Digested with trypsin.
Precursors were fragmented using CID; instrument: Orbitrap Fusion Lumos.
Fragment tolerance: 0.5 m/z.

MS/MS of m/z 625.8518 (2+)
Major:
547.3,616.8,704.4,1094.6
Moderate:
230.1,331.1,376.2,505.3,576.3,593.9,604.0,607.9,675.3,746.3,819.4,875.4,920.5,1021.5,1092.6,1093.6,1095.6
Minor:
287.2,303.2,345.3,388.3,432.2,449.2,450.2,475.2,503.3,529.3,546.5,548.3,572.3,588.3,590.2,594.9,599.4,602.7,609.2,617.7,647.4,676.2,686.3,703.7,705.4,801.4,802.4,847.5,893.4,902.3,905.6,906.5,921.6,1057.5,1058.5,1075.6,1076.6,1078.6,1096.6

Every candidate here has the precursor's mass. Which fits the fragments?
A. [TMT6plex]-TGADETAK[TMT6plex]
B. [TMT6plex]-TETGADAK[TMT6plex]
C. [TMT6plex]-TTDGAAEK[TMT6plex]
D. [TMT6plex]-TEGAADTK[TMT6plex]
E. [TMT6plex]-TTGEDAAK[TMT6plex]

C, sequence [TMT6plex]-TTDGAAEK[TMT6plex].

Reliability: 0.99
Fragment assignments:
376.2	y1
505.3	y2
576.3	y3
704.4	y5
819.4	y6
920.5	y7
331.1	b1
432.2	b2
547.3	b3
675.3	b5
746.3	b6
875.4	b7
801.4	y6-H2O
529.3	b3-H2O
616.8	parent-H2O²⁺
548.3	b3 iso1
676.2	b5 iso1
705.4	y5 iso1
921.6	y7 iso1